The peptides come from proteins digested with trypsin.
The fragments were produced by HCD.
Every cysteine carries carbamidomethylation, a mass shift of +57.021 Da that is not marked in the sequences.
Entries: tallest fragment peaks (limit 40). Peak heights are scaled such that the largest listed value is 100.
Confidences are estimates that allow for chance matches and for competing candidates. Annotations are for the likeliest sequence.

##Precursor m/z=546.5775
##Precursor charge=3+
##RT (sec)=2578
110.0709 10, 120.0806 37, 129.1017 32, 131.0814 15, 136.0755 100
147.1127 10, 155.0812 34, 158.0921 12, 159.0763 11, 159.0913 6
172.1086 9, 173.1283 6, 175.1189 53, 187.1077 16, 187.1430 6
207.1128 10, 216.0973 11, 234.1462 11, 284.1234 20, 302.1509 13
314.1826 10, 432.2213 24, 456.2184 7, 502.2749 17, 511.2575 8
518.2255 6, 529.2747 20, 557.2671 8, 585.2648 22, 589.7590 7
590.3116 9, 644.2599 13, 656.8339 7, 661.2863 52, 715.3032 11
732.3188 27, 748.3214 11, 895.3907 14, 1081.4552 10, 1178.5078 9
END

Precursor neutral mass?
1636.711 Da, obtained as 3 × (m/z − 1.00728).

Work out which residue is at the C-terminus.
Arginine [R].

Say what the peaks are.
120.0806 [immonium F], 131.0814 [a2], 136.0755 [immonium Y], 155.0812 [int(PG)], 158.0921 [y1-NH3], 159.0763 [b2], 175.1189 [y1], 284.1234 [int(PGE)], 302.1509 [int(PGF)], 432.2213 [y3], 518.2255 [int(PGEYA)], 529.2747 [a6], 557.2671 [b6], 585.2648 [int(PGFPGE)], 589.7590 [y10++], 644.2599 [y5-NH3], 661.2863 [y5], 715.3032 [y6-NH3], 732.3188 [y6], 895.3907 [y7], 1081.4552 [y9], 1178.5078 [y10]

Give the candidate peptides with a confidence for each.
- ASPGFPGEYANDQER, probability 99%

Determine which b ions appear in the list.
b2 and b6.

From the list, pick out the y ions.
y1, y3, y5, y6, y7, y9 and y10.